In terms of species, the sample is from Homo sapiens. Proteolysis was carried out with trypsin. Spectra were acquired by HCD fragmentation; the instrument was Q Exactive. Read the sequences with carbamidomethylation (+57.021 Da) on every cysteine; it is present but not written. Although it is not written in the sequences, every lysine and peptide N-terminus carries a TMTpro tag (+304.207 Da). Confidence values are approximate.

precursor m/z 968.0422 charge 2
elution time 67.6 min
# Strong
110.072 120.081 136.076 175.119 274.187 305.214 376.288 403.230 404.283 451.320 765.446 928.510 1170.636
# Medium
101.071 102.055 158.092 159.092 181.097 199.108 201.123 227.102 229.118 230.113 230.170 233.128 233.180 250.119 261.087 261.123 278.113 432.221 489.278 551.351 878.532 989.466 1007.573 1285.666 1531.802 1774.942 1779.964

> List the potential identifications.
VFVDLEPTVIDEVR, 99%

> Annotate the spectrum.
102.055 (E immonium); 120.081 (F immonium); 158.092 (y1-NH3); 175.119 (y1); 181.097 (internal PT-H2O); 199.108 (internal PT); 201.123 (internal TV); 227.102 (internal EP); 229.118 (internal DL); 274.187 (y2); 305.214 (whole tag); 376.288 (a1); 403.230 (y3); 404.283 (b1); 551.351 (b2); 765.446 (b4); 878.532 (b5); 928.510 (y8); 1007.573 (b6); 1170.636 (y10); 1285.666 (y11); 1531.802 (y13)

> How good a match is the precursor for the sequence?
+0.7 ppm, based on a calculated m/z of 968.0415.

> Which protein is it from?
Tubulin alpha-1A chain (TUBA1A, Q71U36), residues 66 to 79 (shared; other genes: 2).

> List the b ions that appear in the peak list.
b1, b2, b4, b5 and b6.